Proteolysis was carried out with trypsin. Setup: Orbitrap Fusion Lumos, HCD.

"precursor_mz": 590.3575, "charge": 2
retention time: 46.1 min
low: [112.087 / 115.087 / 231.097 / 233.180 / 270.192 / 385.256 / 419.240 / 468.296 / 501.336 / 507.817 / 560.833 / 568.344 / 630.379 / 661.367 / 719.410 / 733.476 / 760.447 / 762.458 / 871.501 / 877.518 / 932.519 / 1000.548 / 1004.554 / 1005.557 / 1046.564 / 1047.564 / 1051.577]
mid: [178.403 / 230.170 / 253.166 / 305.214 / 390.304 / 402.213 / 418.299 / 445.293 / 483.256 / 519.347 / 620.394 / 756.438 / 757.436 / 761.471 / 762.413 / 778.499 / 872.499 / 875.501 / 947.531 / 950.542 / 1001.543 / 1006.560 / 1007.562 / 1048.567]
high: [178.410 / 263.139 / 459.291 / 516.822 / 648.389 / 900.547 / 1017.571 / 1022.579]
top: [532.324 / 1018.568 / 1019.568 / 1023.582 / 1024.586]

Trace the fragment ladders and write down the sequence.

With m/z 590.3575 and charge 2+, the precursor has a neutral mass of 1178.700 Da.

y series from the C-terminal end, starting value H2O + H+ (19.018):
y2 263.139: +244.121 = perhaps F + P, or L/I + M (order unknown)
y3 419.240: +156.101 = R
y4 532.324: +113.084 = L/I
y5 661.367: +129.043 = E
y6 762.413: +101.046 = T
Intact peptide (MH+) less the final y ion: 417.29 = L/I with the terminal +304.21

Start at 1.007 (a proton) and follow the b series from the N-terminus:
b1 418.299: +417.292 = L/I with the terminal +304.21
b2 519.347: +101.048 = T
b3 648.389: +129.042 = E
b4 761.471: +113.082 = L/I
Remaining mass between the last b ion and MH+ - H2O: 400.23 = an unread stretch

From these steps alone: (tmtpro)-LTELR<244.121>. L is written for L/I.

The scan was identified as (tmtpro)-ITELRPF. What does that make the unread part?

244.121: PF, 244.121 by calculation
Its calculated mass is 1178.698 Da, and the precursor gives 1178.700.

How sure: very strong
Interpreted peaks: 112.09 -> immonium R-NH3, 263.14 -> y2+, 305.21 -> tag ion, 390.30 -> a1+, 402.21 -> y3-NH3+, 418.30 -> b1+, 419.24 -> y3+, 459.29 -> b5++, 501.34 -> b2-H2O+, 507.82 -> b6++, 519.35 -> b2+, 532.32 -> y4+, 620.39 -> a3+, 630.38 -> b3-H2O+, 648.39 -> b3+, 661.37 -> y5+, 733.48 -> a4+, 761.47 -> b4+, 762.41 -> y6+, 900.55 -> b5-NH3+